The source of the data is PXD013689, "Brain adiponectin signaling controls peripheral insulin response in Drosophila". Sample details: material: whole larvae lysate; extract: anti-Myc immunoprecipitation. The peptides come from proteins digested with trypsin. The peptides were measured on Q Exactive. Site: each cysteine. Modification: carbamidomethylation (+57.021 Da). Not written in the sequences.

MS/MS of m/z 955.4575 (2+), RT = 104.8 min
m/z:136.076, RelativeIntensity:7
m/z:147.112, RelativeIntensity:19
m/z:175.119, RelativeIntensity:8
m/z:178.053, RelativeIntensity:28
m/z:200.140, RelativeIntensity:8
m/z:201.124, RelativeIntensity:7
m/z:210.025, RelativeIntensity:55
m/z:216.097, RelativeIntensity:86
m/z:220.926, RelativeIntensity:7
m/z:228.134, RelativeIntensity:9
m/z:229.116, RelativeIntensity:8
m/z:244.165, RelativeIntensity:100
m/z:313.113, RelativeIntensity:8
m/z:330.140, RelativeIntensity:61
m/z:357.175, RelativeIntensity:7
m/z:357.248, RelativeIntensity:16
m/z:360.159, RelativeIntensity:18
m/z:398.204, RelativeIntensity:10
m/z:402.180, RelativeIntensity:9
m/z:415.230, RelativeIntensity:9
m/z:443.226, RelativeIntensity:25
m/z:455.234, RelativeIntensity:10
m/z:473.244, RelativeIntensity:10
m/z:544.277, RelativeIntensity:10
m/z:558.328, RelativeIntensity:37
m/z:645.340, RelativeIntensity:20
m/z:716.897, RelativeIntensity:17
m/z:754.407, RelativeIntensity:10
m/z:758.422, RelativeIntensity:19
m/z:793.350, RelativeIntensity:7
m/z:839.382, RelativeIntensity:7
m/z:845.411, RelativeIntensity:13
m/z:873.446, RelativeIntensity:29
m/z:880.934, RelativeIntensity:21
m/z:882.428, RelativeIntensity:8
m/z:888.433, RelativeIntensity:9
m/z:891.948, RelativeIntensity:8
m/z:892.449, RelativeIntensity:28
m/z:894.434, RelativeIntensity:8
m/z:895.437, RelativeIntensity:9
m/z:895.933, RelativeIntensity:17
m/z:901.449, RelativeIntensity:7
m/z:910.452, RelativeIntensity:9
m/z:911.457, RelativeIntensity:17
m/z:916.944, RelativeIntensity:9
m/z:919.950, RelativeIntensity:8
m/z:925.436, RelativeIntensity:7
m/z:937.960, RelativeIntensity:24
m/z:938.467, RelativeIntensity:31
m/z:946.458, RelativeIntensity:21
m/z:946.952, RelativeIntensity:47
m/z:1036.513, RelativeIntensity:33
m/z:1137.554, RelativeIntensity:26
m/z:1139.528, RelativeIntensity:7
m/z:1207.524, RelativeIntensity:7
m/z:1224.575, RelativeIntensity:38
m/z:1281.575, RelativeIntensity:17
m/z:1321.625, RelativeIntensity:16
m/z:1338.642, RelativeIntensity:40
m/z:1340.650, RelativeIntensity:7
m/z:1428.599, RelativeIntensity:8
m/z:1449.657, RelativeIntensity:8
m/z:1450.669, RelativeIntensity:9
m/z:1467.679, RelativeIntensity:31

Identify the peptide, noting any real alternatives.
TNNLENSTYDLCQIPK, probable

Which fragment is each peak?
Imm-Y 136.076, y1 147.112, int. NL-CO 200.140, int. DL-CO 201.124, b2 216.097, int. NL 228.134, int. DL 229.116, y2 244.165, b3-NH3 313.113, b3 330.140, int. NLE 357.175, y3 357.248, int. LCQ 402.180, a4 415.230, b4 443.226, y5 645.340, y6 758.422, y14-NH3(2+) 839.382, y7 873.446, y15-H2O(2+) 895.933, precursor-H2O(2+) 946.458, precursor-NH3(2+) 946.952, y8 1036.513, y9 1137.554, y10 1224.575, y11-NH3 1321.625, y11 1338.642, y12-H2O 1449.657, y12-NH3 1450.669, y12 1467.679

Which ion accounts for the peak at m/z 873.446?
m/z 873.446 is assigned as y7, that is, the last 7 residues (DLCQIPK), charge 1+.

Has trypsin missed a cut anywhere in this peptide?
No, none.

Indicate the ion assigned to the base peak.
At m/z 244.165 the ion is y2, which denotes the last 2 residues (PK), charge 1+.

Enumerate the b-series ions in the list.
b2, b3 and b4.